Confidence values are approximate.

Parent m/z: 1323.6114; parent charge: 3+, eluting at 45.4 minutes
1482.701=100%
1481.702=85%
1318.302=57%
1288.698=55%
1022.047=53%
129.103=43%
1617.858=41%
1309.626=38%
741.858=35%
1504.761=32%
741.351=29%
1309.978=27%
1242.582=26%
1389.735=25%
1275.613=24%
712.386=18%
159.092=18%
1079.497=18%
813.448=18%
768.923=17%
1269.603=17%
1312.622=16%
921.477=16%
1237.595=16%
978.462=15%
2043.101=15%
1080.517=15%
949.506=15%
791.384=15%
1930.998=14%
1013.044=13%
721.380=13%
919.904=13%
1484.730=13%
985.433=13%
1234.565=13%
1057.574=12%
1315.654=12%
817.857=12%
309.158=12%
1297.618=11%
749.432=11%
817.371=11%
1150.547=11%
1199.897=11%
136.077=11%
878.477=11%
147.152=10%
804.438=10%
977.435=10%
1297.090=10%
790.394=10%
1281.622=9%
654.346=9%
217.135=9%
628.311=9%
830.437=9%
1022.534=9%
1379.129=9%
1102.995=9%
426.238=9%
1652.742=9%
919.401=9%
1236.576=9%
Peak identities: y7 at 790.39, y9 +GM at 978.46, y10 +T at 1079.50, y11 +A at 1150.55, y12 +S at 1237.60, y14 +PF at 1481.70, y14 2+ at 741.35, b5 at 628.31, b6 +Y at 791.38, b8 +GE at 977.44, b10 +QE at 1234.57, b16 2+ at 919.40, y1-H2O at 129.10, y23-H2O 2+ at 1236.58, b15-H2O 2+ at 817.37, b15-NH3 2+ at 817.86, immonium Y at 136.08, immonium W at 159.09, y14 2+ isotope at 741.86, b16 2+ isotope at 919.90, y14 isotope at 1482.70
Top candidate: YIDHVYGEQEMGGTAWMYLSGVPFSATGMNEELGTK
Estimated confidence: 90%
Modifications: none
Calculated mass: 3967.7743 Da
Precursor mass error: +9.6 ppm
Intensity explained: 38%
Cleavages seen: 11 of 35
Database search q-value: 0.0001
From protein: Protein DVU_0535 (DVU_0535, P33389)
Residues: 219-254
Protein's organism: Nitratidesulfovibrio vulgaris
Precursor neutral mass: 3967.812 Da
Stretches of unproven order: Y1-V5, G7-E8, Q9-E10, M11-W16, M17-V22, P23-F24, G28-M29, N30-K36

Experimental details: Organisms in this study: Nitratidesulfovibrio vulgaris str. Hildenborough and Methanococcus maripaludis S2. The sample: material: whole cells; medium: CCMA medium, anaerobic, 37 °C; time: stationary phase. Enzyme used for proteolysis: trypsin. The peptide ions were fragmented by HCD; the mass spectrometer was Orbitrap Exploris 480.